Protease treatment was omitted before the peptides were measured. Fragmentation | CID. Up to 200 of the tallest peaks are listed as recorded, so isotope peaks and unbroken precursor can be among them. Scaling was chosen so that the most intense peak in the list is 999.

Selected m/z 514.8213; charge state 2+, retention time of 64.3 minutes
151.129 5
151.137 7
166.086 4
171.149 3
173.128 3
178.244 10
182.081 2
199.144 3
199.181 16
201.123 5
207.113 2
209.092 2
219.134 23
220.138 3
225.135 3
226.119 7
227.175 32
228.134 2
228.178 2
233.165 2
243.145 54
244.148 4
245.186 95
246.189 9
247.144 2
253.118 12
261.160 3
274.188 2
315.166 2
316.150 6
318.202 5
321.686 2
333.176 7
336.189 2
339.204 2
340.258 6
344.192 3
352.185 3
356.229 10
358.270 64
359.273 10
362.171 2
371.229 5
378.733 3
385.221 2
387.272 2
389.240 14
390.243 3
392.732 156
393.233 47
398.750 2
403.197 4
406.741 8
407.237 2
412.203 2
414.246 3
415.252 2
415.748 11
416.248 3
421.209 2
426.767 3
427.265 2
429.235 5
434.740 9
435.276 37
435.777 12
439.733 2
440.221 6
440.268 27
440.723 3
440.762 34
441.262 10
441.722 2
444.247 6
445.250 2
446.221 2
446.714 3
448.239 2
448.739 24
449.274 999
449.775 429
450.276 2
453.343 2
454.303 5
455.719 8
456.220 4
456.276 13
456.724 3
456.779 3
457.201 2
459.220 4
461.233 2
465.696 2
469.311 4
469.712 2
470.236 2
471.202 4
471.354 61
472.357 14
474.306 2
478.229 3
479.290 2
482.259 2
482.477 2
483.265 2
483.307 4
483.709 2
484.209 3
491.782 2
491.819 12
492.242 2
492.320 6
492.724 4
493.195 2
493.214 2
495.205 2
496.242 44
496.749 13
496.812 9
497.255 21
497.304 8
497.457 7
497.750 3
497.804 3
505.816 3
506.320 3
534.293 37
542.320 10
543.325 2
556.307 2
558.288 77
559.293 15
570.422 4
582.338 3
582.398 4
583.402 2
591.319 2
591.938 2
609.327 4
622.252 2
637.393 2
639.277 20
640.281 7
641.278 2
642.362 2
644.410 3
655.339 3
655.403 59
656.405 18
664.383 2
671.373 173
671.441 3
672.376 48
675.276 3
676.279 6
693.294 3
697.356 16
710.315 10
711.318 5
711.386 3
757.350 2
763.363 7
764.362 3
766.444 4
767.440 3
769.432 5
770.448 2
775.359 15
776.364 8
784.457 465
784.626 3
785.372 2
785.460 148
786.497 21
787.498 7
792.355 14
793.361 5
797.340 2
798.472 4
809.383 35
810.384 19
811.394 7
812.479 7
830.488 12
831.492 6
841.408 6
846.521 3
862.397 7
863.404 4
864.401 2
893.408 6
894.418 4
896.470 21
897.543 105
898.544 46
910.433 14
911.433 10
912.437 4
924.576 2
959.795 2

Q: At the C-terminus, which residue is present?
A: Leucine or isoleucine, written L/I.

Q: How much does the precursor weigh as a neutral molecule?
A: 1027.628 Da, the result of (m/z minus 1.00728) times 2.

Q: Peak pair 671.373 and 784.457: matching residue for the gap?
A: Gap of 113.084 observed, consistent with residue mass 113.084 for leucine or isoleucine (L/I).

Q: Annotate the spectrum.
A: 245.186 is y2 +IL, 358.270 is y3 +L, 471.354 is y4 +I, 570.422 is y5 +V, 786.497 is y7 +TD, 243.145 is b2 +NK, 344.192 is b3 +T, 459.220 is b4 +D, 558.288 is b5 +V, 671.373 is b6 +I, 336.189 is b6(2+), 784.457 is b7 +L, 392.732 is b7(2+), 897.543 is b8 +I, 449.274 is b8(2+), 227.175 is y2-H2O, 340.258 is y3-H2O, 453.343 is y4-H2O, 225.135 is b2-H2O, 226.119 is b2-NH3, 766.444 is b7-H2O, 440.268 is b8-H2O(2+), 440.762 is b8-NH3(2+), 505.816 is p-H2O(2+), 316.150 is internal TDV, 429.235 is internal TDVI, 444.247 is internal KTDV, 228.178 is y2-H2O 13C, 244.148 is b2 13C, 246.189 is y2 13C, 359.273 is y3 13C, 393.233 is b7(2+) 13C, 441.262 is b8-NH3(2+) 13C, 445.250 is internal KTDV 13C, 449.775 is b8(2+) 13C, 450.276 is b8(2+) 13C2, 472.357 is y4 13C, 506.320 is p-H2O(2+) 13C, 559.293 is b5 13C, 672.376 is b6 13C, 785.460 is b7 13C, 787.498 is y7 13C, 898.544 is b8 13C

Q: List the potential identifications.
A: NKTDVILIL - very high, 99%

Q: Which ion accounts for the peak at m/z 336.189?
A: The identity of the m/z 336.189 peak is b6(2+): the first 6 residues (NKTDVI), charge 2+.